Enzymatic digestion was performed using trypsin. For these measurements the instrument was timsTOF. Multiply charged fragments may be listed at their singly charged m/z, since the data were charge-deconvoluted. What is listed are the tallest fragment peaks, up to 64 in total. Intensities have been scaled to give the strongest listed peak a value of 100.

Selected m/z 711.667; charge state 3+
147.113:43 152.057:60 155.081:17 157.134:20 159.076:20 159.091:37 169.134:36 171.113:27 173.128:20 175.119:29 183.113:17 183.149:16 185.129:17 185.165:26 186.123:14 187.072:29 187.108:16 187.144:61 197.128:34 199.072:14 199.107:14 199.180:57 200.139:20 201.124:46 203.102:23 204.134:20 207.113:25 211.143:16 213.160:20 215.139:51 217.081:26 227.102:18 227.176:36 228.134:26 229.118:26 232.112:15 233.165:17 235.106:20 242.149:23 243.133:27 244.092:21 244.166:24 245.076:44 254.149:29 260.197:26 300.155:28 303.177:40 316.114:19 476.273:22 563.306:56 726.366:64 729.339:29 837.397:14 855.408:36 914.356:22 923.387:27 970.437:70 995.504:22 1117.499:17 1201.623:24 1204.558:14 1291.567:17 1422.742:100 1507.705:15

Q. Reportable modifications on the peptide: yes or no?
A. No modifications to list.

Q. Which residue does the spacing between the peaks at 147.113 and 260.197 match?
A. The residue matching the gap of 113.084 is leucine or isoleucine (L/I), residue mass 113.084.

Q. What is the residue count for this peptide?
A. Length: 19 residues.

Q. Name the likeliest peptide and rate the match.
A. LGESVQDLSSFDEYSSELK
How sure: 0.99
Other possibilities: none

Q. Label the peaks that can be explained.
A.
y1: 147.11
b2: 171.11
y2: 260.20
b3: 300.16
y4: 476.27
y5: 563.31
y6: 726.37
b7: 729.34
y7-H2O: 837.40
y7: 855.41
y8: 970.44
y9: 1117.50
y11: 1291.57

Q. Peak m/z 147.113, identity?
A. The m/z 147.113 peak is y1, meaning the last residue (K), charge 1+.

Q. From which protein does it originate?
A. V-type proton ATPase subunit H (Atp6v1h, Q8BVE3), residues 342 to 360.